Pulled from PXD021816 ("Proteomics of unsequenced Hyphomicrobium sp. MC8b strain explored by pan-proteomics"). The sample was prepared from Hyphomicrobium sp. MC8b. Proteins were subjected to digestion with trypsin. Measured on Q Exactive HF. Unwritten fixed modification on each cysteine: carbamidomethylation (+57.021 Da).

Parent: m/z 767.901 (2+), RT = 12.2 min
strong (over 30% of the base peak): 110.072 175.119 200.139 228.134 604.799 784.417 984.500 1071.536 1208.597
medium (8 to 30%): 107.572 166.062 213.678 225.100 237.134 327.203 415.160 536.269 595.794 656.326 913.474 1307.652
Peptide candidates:
1. NLVHSAEKHNVMR: 99%
Modifications: none
Calculated monoisotopic mass: 1533.7834 Da
Cleavages seen: 8 of 12
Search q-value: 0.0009
Protein: 3-isopropylmalate dehydrogenase (leuB, A0A1I7NSU4)
Stretches of unproven order: N1-L2, H9-M12
Assigned peaks: Imm-H at 110.072 | y1 at 175.119 | a2 at 200.139 | HS internal at 225.100 | b2 at 228.134 | VH internal at 237.134 | b3 at 327.203 | y9 2+ at 536.269 | y10-H2O 2+ at 595.794 | y10 2+ at 604.799 | y5 at 656.326 | y6 at 784.417 | y7 at 913.474 | y8 at 984.500 | y9 at 1071.536 | y10 at 1208.597 | y11 at 1307.652